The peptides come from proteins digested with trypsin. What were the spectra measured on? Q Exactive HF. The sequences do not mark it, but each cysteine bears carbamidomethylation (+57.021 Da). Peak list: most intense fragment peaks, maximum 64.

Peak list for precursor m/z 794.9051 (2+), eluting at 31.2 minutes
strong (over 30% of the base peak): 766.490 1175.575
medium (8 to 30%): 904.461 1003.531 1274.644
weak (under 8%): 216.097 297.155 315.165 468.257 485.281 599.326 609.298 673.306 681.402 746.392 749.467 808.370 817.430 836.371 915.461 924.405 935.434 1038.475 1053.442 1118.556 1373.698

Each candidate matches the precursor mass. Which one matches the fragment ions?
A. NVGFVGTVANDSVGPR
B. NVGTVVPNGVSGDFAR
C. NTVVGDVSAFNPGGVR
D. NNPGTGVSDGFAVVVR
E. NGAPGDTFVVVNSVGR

NTVVGDVSAFNPGGVR (C). Number of matched b and y ions: 0 for A, 1 for B, 11 for C, 0 for D and 0 for E.

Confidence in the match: confident, 99%
Peaks accounted for: 485.281 = y5; 599.326 = y6 +N; 746.392 = y7 +F; 817.430 = y8 +A; 904.461 = y9 +S; 1003.531 = y10 +V; 1118.556 = y11 +D; 1175.575 = y12 +G; 1274.644 = y13 +V; 216.097 = b2 +NT; 315.165 = b3 +V; 468.257 = y5-NH3; 297.155 = b3-H2O